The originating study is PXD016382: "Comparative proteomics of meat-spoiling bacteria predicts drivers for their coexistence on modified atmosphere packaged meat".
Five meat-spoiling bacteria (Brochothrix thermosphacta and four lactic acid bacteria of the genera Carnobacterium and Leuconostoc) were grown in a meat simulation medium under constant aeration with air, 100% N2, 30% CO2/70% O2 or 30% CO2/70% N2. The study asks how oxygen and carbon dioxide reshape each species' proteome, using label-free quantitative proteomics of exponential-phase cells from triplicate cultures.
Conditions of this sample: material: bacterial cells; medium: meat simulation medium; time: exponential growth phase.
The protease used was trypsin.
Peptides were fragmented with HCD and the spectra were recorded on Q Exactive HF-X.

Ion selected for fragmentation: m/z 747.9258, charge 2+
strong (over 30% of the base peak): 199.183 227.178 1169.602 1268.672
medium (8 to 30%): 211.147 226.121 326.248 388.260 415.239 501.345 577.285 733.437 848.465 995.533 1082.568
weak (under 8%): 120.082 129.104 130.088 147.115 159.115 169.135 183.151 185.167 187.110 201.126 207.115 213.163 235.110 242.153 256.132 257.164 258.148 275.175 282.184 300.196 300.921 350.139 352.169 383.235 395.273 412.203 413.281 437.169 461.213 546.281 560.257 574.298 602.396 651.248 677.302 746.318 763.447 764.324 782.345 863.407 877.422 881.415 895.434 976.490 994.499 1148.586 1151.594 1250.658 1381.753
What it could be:
  IIVSSFDMTLLQK (0.99)
Modifications: none | Theoretical neutral mass: 1493.8164 Da | Matched intensity: 79% | Bonds covered: 12 of 12 | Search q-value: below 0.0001 | Precursor neutral mass: 1493.837 Da | Residues the ladder does not order: none
Peak assignments: 199.183 a2; 227.178 b2; 1268.672 y11; 1169.602 y10; 1082.568 y9; 848.465 y7; 388.260 y3; 995.533 y8; 733.437 y6; 501.345 y4; 326.248 b3; 187.110 internal-VS; 602.396 y5; 275.175 y2; 147.115 y1; 120.082 immonium F; 258.148 y2-NH3; 185.167 internal-IV-CO; 213.163 internal-IV; 159.115 internal-VS-CO; 257.164 y2-H2O; 129.104 y1-H2O; 242.153 internal-LQ; 1250.658 y11-H2O; 130.088 y1-NH3; 1151.594 y10-H2O; 976.490 b9-H2O; 350.139 internal-SFD; 413.281 b4; 994.499 b9; 207.115 internal-SF-CO; 1381.753 y12; 282.184 internal-IVS-H2O; 461.213 internal-DMTL; 437.169 internal-SSFD; 300.196 internal-IVS; 235.110 internal-SF; 395.273 b4-H2O